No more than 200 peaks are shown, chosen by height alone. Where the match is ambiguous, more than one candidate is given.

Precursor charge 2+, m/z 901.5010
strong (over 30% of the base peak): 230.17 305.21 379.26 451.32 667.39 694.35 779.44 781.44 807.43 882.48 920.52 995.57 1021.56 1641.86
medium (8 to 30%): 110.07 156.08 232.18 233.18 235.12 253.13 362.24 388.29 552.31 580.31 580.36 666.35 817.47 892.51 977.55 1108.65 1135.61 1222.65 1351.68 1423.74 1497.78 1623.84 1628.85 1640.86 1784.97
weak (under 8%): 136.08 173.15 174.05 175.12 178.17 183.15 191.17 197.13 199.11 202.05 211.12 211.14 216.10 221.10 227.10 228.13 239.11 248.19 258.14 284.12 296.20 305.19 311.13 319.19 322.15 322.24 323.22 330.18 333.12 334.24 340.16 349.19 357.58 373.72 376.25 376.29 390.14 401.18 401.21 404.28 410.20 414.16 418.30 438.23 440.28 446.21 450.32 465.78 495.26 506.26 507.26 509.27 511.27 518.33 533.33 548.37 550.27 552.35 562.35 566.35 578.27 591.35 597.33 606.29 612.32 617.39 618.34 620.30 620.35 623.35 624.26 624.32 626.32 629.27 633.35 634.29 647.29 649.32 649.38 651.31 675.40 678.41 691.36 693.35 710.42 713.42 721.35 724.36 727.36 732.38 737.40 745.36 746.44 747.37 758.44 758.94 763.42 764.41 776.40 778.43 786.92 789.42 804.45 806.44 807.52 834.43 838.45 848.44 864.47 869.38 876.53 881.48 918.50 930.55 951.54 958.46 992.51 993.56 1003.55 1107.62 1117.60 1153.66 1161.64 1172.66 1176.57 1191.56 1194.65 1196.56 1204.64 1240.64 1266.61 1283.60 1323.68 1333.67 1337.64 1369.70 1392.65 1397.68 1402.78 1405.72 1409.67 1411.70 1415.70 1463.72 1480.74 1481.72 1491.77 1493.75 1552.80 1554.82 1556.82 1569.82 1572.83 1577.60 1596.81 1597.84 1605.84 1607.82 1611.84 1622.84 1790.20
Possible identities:
  (tmtpro)-GW(diox)NILTNSEK(tmtpro) - fairly high, 90%
Mods: a TMTpro tag on the N-terminus, dioxidation on W2 and a TMTpro tag on K10
Molecular formula: C67[13C]14H130N16[15N]4O25
Calculated mass: 1800.9867 Da
Explained intensity: 56%
Organism: Mus musculus
Order taken from the database: none
Ions assigned: 216.10 -> int(TN) | 228.13 -> int(NI) | 305.21 -> whole tag | 333.12 -> int(W(diox)N) | 334.24 -> a1 | 362.24 -> b1 | 446.21 -> int(W(diox)NI) | 451.32 -> y1 | 552.31 -> a2 | 562.35 -> y2-H2O | 580.31 -> b2 | 580.36 -> y2 | 649.38 -> y3-H2O | 666.35 -> a3 | 667.39 -> y3 | 694.35 -> b3 | 764.41 -> y4-NH3 | 779.44 -> a4 | 781.44 -> y4 | 789.42 -> b4-H2O | 807.43 -> b4 | 864.47 -> y5-H2O | 882.48 -> y5 | 920.52 -> b5 | 977.55 -> y6-H2O | 993.56 -> a6 | 995.57 -> y6 | 1003.55 -> b6-H2O | 1021.56 -> b6 | 1107.62 -> a7 | 1108.65 -> y7 | 1117.60 -> b7-H2O | 1135.61 -> b7 | 1323.68 -> a9 | 1333.67 -> b9-H2O | 1351.68 -> b9 | 1423.74 -> y9-NH3

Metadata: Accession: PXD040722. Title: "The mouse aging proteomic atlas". The analysed material came from Mus musculus. Proteins were digested with trypsin. Data were collected on Orbitrap Fusion Lumos.